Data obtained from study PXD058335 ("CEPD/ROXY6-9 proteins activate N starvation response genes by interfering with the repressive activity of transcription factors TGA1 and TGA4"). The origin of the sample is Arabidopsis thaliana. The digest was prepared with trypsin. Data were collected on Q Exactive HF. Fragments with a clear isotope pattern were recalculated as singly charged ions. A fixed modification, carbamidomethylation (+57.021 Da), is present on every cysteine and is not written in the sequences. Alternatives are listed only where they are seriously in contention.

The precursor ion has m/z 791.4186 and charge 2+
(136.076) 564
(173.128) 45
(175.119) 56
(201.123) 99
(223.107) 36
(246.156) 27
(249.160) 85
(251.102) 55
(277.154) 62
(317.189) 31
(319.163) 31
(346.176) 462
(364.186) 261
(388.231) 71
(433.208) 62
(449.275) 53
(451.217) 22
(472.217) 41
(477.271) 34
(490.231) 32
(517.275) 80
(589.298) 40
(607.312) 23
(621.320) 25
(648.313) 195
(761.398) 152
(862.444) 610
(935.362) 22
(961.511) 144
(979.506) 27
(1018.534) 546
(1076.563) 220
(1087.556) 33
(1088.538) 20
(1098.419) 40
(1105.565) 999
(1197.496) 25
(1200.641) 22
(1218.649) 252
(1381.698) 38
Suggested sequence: LSYLSGVTIMEAAAR [high]
Modified residues: none
Theoretical neutral mass: 1580.8232 Da
Precursor mass error: -0.4 ppm
Explained intensity: 89%
Bonds covered: 13 of 14
Observed mass: 1580.823 Da
Order not shown by the fragments: L1-S2
Explained peaks:
175.119 y1
246.156 y2
317.189 y3
388.231 y4
517.275 y5
648.313 y6
761.398 y7
862.444 y8
961.511 y9
1018.534 y10
1105.565 y11
1218.649 y12
201.123 b2
364.186 b3
477.271 b4
621.320 b6
1087.556 y11-H2O
1088.538 y11-NH3
1200.641 y12-H2O
346.176 b3-H2O
173.128 a2
449.275 a4
223.107 internal-SY-CO
249.160 internal-YL-CO
251.102 internal-SY
277.154 internal-YL
451.217 internal-SYLS
136.076 Y immonium